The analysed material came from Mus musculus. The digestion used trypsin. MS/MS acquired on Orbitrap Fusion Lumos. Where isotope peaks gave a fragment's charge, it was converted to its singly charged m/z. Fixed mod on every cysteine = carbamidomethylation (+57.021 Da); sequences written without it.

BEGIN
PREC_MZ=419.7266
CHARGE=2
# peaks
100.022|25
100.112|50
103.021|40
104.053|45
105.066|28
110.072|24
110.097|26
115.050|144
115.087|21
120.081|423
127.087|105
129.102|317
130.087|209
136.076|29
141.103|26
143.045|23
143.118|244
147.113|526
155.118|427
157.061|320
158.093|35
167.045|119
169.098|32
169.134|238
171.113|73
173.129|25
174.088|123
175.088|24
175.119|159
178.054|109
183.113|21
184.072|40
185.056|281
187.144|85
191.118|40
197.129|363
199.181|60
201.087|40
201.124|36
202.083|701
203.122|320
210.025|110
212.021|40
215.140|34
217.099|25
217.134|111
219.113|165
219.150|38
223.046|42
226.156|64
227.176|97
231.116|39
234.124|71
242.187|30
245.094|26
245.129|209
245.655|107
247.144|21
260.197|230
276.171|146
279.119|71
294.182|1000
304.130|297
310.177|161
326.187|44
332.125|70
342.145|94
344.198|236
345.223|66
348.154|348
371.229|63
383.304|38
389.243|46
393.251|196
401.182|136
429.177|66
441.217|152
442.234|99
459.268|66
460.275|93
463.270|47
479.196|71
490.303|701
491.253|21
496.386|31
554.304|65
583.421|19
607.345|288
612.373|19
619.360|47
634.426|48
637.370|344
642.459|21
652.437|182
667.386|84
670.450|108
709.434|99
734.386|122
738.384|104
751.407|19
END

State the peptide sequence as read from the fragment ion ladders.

The 2+ precursor at m/z 419.7266 corresponds to a neutral mass of 837.439 Da.

y ions, from the C-terminus, starting at water plus a proton (19.018):
y1 147.113: +128.095 = K
y2 294.182: +147.069 = F
y3 393.251: +99.069 = V
y4 490.303: +97.052 = P
y5 637.370: +147.067 = F
Taking the last y ion from MH+ leaves 201.08 = perhaps N + S (order unknown)

These singly charged ions give only part of the sequence: [201.08]FPVFK.

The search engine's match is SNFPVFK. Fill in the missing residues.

The gap of 201.08 is SN, calculated 201.075.
Its calculated mass is 837.438 Da, and the precursor gives 837.439.

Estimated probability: 99%
Annotation: {"294.18": "y(2)", "490.30": "y(4)", "202.08": "b(2)", "147.11": "y(1)", "120.08": "immonium F", "637.37": "y(5)", "129.10": "y(1)-H2O", "185.06": "b(2)-NH3", "344.20": "FPV internal", "130.09": "y(1)-NH3", "393.25": "y(3)", "276.17": "y(2)-H2O", "174.09": "a(2)", "734.39": "y(6)-NH3", "245.66": "y(4)++", "332.13": "b(3)-NH3", "429.18": "b(4)-NH3", "184.07": "b(2)-H2O"}